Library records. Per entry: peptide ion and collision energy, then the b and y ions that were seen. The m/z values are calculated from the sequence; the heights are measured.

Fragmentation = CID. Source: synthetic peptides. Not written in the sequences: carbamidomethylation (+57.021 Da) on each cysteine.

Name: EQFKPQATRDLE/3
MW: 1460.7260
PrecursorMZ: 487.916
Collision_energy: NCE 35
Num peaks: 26
148.060 2 y1
258.108 1 b2
261.145 1 y2
267.140 1 b4 2+
317.164 2 y5 2+
352.682 2 y6 2+
376.171 1 y3
405.177 1 b3
415.214 1 b7 2+
416.712 1 y7 2+
465.238 100 y8 2+
529.285 84 y9 2+
532.273 2 y4
533.272 1 b4
543.788 1 b9 2+
601.302 1 b10 2+
602.820 92 y10 2+
630.325 1 b5
633.320 5 y5
657.844 1 b11 2+
666.849 1 y11 2+
704.357 6 y6
758.383 1 b6
832.416 1 y7
929.469 1 y8
930.468 1 b8

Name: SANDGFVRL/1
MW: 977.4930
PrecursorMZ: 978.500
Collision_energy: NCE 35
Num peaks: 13
273.119 1 b3
288.203 1 y2
387.271 1 y3
388.146 1 b4
445.168 1 b5
534.340 1 y4
591.361 100 y5
592.236 3 b6
691.305 1 b7
706.388 3 y6
820.431 1 y7
847.406 15 b8
891.468 1 y8

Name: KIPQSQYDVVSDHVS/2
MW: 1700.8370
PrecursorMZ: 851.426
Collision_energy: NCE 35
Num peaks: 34
242.186 1 b2
339.239 1 b3
342.177 2 y3
423.229 1 b7 2+
429.204 1 y8 2+
457.204 1 y4
467.298 1 b4
530.277 1 b9 2+
544.236 7 y5
554.330 1 b5
618.281 1 y11 2+
623.327 1 b11 2+
643.305 5 y6
682.310 1 y12 2+
682.388 1 b6
730.836 100 y13 2+
742.373 9 y7
749.370 32 b13 2+
787.378 14 y14 2+
798.904 64 b14 2+
845.452 1 b7
857.400 1 y8
960.479 6 b8
1020.463 4 y9
1059.547 4 b9
1148.522 1 y10
1158.615 7 b10
1235.554 6 y11
1245.647 1 b11
1360.674 6 b12
1363.612 1 y12
1460.665 9 y13
1497.733 1 b13
1573.749 1 y14

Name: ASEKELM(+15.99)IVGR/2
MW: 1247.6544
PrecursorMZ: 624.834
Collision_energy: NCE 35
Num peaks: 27
175.119 1 y1
232.140 22 y2
273.132 1 b5 2+
288.119 3 b3
296.168 1 y5 2+
329.674 1 b6 2+
331.209 18 y3
352.710 1 y6 2+
403.192 1 b7 2+
416.214 9 b4
417.231 2 y7 2+
444.293 27 y4
459.734 1 b8 2+
509.268 4 b9 2+
545.257 16 b5
545.800 46 y9 2+
591.328 30 y5
658.341 15 b6
704.412 66 y6
805.376 7 b7
833.455 100 y7
918.460 8 b8
961.550 17 y8
1017.529 17 b9
1074.550 4 b10
1090.593 3 y9
1177.625 1 y10

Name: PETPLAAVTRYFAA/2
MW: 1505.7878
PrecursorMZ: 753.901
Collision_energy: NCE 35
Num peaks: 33
227.103 7 b2
308.160 2 y3
328.150 33 b3
414.224 1 y7 2+
425.203 1 b4
449.743 1 y8 2+
471.224 5 y4
485.261 1 y9 2+
518.793 11 b10 2+
538.287 8 b5
590.330 11 y11 2+
600.325 19 b11 2+
609.324 17 b6
627.325 12 y5
640.854 15 y12 2+
673.859 58 b12 2+
680.361 17 b7
705.375 5 y13 2+
709.377 100 b13 2+
728.373 27 y6
779.430 10 b8
827.441 31 y7
880.477 8 b9
898.478 38 y8
969.515 27 y9
1036.579 21 b10
1082.599 7 y10
1179.652 73 y11
1199.642 13 b11
1280.700 22 y12
1346.710 3 b12
1409.742 1 y13
1417.747 1 b13

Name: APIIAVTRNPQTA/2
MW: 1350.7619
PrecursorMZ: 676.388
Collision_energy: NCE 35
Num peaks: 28
191.103 1 y2
282.181 8 b3
319.161 2 y3
395.265 16 b4
416.214 38 y4
466.302 21 b5
468.785 4 b9 2+
479.259 1 y9 2+
517.311 8 b10 2+
530.257 35 y5
535.801 4 y10 2+
565.371 29 b6
581.341 61 b11 2+
592.343 3 y11 2+
631.864 78 b12 2+
640.870 14 y12 2+
666.419 7 b7
686.358 27 y6
787.406 54 y7
822.520 65 b8
886.474 40 y8
936.562 100 b9
957.511 36 y9
1033.615 2 b10
1070.595 13 y10
1161.674 10 b11
1183.679 2 y11
1262.722 1 b12

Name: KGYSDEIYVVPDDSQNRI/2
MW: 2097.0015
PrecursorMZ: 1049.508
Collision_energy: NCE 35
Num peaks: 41
349.187 1 b3
402.246 1 y3
436.219 1 b4
522.259 1 y9 2+
528.256 1 b9 2+
530.305 1 y4
551.246 6 b5
577.790 1 b10 2+
617.337 34 y5
626.316 1 b11 2+
653.325 1 y11 2+
680.289 3 b6
683.830 1 b12 2+
732.363 28 y6
741.343 1 b13 2+
774.389 1 y13 2+
793.373 13 b7
847.390 8 y7
848.889 1 b15 2+
875.418 1 y15 2+
944.443 100 y8
956.436 12 b8
983.961 3 b17 2+
985.461 2 y17 2+
1043.512 2 y9
1055.504 7 b9
1142.580 17 y10
1154.573 58 b10
1251.626 1 b11
1305.643 28 y11
1366.652 9 b12
1418.727 7 y12
1481.679 11 b13
1547.770 8 y13
1568.712 1 b14
1662.797 1 y14
1696.770 1 b15
1749.829 1 y15
1810.813 1 b16
1912.892 1 y16
1969.914 1 y17

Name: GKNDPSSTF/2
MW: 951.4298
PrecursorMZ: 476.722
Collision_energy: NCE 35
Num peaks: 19
166.086 54 y1
186.124 15 b2
208.100 1 b4 2+
267.134 42 y2
300.143 4 b6 2+
300.167 4 b3
343.659 1 b7 2+
354.166 17 y3
394.183 40 b8 2+
415.194 100 b4
441.198 18 y4
448.211 3 y8 2+
512.246 16 b5
538.251 94 y5
599.278 35 b6
653.278 7 y6
686.310 43 b7
767.321 22 y7
787.358 97 b8

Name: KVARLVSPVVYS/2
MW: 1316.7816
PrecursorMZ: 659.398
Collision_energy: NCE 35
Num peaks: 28
228.171 1 b2
269.113 7 y2
299.208 1 b3
334.234 1 b6 2+
368.182 1 y3
377.750 1 b7 2+
426.277 2 b8 2+
455.309 1 b4
467.250 3 y4
475.811 22 b9 2+
510.298 1 y9 2+
525.345 100 b10 2+
564.303 9 y5
568.393 2 b5
595.351 1 y11 2+
606.877 63 b11 2+
651.335 3 y6
667.461 15 b6
750.403 1 y7
754.493 10 b7
851.546 1 b8
863.487 1 y8
950.615 19 b9
1019.588 1 y9
1049.683 26 b10
1090.625 7 y10
1189.694 3 y11
1212.746 1 b11

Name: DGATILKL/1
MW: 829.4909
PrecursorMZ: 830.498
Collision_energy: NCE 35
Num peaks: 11
244.093 2 b3
260.197 13 y2
345.140 15 b4
373.281 33 y3
458.225 38 b5
486.365 9 y4
571.309 58 b6
587.413 8 y5
658.450 5 y6
699.404 43 b7
715.471 100 y7

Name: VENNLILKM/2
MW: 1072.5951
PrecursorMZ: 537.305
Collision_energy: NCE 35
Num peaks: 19
229.118 25 b2
278.153 96 y2
309.206 1 y5 2+
343.161 7 b3
366.228 1 y6 2+
391.237 55 y3
423.249 4 y7 2+
457.204 6 b4
462.779 24 b8 2+
487.771 7 y8 2+
504.321 54 y4
570.288 25 b5
617.405 9 y5
683.372 37 b6
731.448 16 y6
796.456 77 b7
845.491 100 y7
924.551 27 b8
974.534 11 y8

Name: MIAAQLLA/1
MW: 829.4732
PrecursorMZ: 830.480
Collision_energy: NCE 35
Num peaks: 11
245.132 1 b2
316.169 2 b3
316.223 2 y3
387.206 2 b4
444.282 3 y4
515.265 15 b5
515.319 15 y5
586.356 3 y6
628.349 72 b6
699.440 4 y7
741.433 100 b7

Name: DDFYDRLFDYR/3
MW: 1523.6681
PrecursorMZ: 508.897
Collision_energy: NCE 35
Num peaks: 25
175.119 1 y1
227.108 1 y3 2+
231.061 19 b2
300.642 5 y4 2+
338.182 23 y2
357.184 2 y5 2+
378.130 11 b3
406.664 2 b6 2+
435.235 3 y6 2+
453.209 16 y3
463.206 7 b7 2+
492.749 41 y7 2+
536.740 7 b8 2+
541.193 3 b4
574.280 100 y8 2+
594.254 7 b9 2+
600.278 15 y4
647.814 96 y9 2+
656.220 1 b5
705.328 2 y10 2+
713.362 1 y5
812.321 3 b6
869.463 1 y6
925.405 3 b7
1072.473 1 b8